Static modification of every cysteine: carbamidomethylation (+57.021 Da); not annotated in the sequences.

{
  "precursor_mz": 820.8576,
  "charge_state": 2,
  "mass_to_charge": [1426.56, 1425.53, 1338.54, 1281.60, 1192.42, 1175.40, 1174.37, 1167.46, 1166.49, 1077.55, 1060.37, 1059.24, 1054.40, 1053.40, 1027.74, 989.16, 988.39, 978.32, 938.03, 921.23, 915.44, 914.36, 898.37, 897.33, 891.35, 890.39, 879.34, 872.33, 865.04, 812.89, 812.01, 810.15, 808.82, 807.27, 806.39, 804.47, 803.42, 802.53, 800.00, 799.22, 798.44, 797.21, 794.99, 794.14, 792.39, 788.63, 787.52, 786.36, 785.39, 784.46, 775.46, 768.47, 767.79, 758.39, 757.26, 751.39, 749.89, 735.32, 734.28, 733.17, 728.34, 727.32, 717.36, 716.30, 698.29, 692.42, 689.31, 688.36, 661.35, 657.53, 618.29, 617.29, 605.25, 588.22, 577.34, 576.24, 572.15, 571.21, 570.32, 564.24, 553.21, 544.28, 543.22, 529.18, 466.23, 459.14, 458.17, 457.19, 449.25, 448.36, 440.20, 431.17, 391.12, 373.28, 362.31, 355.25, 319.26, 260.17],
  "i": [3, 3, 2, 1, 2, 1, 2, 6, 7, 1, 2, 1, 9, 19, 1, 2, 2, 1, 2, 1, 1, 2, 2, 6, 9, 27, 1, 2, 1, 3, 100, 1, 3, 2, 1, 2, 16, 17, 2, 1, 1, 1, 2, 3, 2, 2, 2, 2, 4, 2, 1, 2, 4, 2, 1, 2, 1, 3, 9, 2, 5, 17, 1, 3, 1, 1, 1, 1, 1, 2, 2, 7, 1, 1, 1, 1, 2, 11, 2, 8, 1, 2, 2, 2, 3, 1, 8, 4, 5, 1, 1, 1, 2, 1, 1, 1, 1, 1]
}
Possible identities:
1. QSSGDLYYYDSSQK: 99%
Elemental formula: C71H101N17O28
Calculated mass: 1639.7002 Da
Precursor error: +0.3 ppm
Precursor neutral mass: 1639.701 Da
Peak labels: precursor-H2O^2 at 812.01; y7 at 890.39; y8 at 1053.40; y6 at 727.32; b6-NH3 at 571.21; b7-NH3 at 734.28; y7 13C at 891.35; y8 13C at 1054.40; b5-NH3 at 458.17; y5 at 564.24; y9 at 1166.49; y9 13C at 1167.46; b8-NH3 at 897.33; y4 at 449.25; y6 13C at 728.34; b5-H2O at 457.19; b7-NH3 13C at 735.32; y12 at 1425.53; y12 13C at 1426.56; b7 at 751.39; b8-NH3 13C at 898.37; b6-H2O at 570.32; b9-NH3 at 1060.37; b10-H2O at 1174.37; b7-H2O at 733.17; b6-NH3 13C at 572.15; b5-NH3 13C at 459.14

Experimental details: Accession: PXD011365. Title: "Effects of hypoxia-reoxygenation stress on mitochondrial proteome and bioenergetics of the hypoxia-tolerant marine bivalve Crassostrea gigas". Species: Magallana gigas. Sample conditions: material: gill mitochondria; extract: phosphoprotein-enriched mitochondrial proteins. Peptides were produced with trypsin as the protease. Fragment tolerance: 0.5 m/z.